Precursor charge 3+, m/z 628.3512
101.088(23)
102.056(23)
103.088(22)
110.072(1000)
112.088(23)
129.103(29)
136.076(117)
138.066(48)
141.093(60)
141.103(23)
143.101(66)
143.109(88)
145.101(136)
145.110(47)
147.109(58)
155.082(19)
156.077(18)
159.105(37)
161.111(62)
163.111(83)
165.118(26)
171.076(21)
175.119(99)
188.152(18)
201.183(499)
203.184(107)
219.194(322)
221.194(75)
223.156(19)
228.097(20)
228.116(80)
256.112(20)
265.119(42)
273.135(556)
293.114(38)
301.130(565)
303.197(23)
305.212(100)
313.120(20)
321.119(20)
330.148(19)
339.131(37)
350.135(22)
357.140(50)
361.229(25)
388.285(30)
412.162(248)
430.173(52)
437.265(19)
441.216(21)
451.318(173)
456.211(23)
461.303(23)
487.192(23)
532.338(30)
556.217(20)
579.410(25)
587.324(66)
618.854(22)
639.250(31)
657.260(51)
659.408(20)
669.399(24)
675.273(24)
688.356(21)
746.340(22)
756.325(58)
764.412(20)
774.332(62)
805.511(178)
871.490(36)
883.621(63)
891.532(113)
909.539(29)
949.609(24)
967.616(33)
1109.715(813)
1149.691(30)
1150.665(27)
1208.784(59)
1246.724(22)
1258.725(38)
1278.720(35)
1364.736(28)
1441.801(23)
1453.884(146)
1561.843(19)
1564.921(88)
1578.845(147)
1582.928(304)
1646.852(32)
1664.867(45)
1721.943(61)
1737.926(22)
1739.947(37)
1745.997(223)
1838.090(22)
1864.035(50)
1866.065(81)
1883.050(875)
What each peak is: 451.32 = y1, 883.62 = y2, 1109.72 = y4, 1208.78 = y5, 1453.88 = y8, 1582.93 = y9, 1746.00 = y10, 301.13 = b2, 430.17 = b3, 487.19 = b4, 675.27 = b6, 1564.92 = y9-H2O, 412.16 = b3-H2O, 556.22 = b5-H2O, 657.26 = b6-H2O, 756.33 = b7-H2O, 273.14 = a2, 1883.05 = precursor, 265.12 = internal-YE-CO, 293.11 = internal-YE, 350.14 = internal-YEG, 659.41 = internal-PEK[iTRAQ8plex], 102.06 = Imm-E, 110.07 = Imm-H, 136.08 = Imm-Y, 305.21 = tag ion
Best hit: HYEGSTVPEK[iTRAQ8plex]K[iTRAQ8plex]
Estimated confidence: confident, 99%
Other contenders: none close
Chemical formula: C70[13C]14H135N21[15N]2O25
Theoretical neutral mass: 1882.0410 Da
Matched intensity: 59%
Cleavages seen: 8 of 10
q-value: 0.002
Protein match: Haptoglobin (HP, P00738)
Observed mass: 1882.032 Da

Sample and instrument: Organism of origin: Homo sapiens. The peptides come from proteins digested with trypsin. Recorded on Q Exactive. Fragment peaks have been charge-reduced to 1+ wherever their charge could be determined.